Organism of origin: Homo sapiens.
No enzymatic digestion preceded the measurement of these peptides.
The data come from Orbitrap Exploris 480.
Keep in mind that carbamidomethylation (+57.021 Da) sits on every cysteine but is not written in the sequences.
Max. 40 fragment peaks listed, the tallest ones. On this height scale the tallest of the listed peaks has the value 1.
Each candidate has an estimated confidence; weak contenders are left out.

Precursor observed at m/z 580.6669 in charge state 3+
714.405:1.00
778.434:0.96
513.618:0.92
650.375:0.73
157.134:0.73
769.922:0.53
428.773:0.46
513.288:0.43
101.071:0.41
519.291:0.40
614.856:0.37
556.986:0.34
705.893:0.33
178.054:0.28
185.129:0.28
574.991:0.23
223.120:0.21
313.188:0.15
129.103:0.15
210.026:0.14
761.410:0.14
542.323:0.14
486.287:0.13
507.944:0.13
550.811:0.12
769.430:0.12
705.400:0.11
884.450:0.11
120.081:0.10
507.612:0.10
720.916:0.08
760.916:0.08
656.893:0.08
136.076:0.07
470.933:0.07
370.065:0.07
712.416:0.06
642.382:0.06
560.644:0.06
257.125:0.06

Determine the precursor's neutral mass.
The value is 1738.979 Da, the product of (m/z − 1.00728) and 3.

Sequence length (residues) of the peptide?
Length: 15 residues.

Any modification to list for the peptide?
No, there is none to report.

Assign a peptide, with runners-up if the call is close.
ALQQAKEDLARLLRD
Match probability: 0.99

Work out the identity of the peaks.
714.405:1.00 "y12++"
778.434:0.96 "y13++"
513.618:0.92 "unknown"
650.375:0.73 "y11++"
157.134:0.73 "a2+"
769.922:0.53 "y13-NH3++"
428.773:0.46 "y7++"
513.288:0.43 "unknown"
101.071:0.41 "Imm-Q"
519.291:0.40 "y13+++"
614.856:0.37 "y10++"
556.986:0.34 "y14+++"
705.893:0.33 "y12-NH3++"
178.054:0.28 "unknown"
185.129:0.28 "b2+"
574.991:0.23 "prec-NH3+++"
223.120:0.21 "unknown"
313.188:0.15 "b3+"
129.103:0.15 "unknown"
210.026:0.14 "unknown"
761.410:0.14 "unknown"
542.323:0.14 "unknown"
486.287:0.13 "y8++"
507.944:0.13 "unknown"
550.811:0.12 "y9++"
769.430:0.12 "b7+"
705.400:0.11 "y12-H2O++"
884.450:0.11 "b8+"
120.081:0.10 "unknown"
507.612:0.10 "unknown"
720.916:0.08 "unknown"
760.916:0.08 "unknown"
656.893:0.08 "unknown"
136.076:0.07 "unknown"
470.933:0.07 "unknown"
370.065:0.07 "unknown"
712.416:0.06 "unknown"
642.382:0.06 "unknown"
560.644:0.06 "unknown"
257.125:0.06 "internal QQ"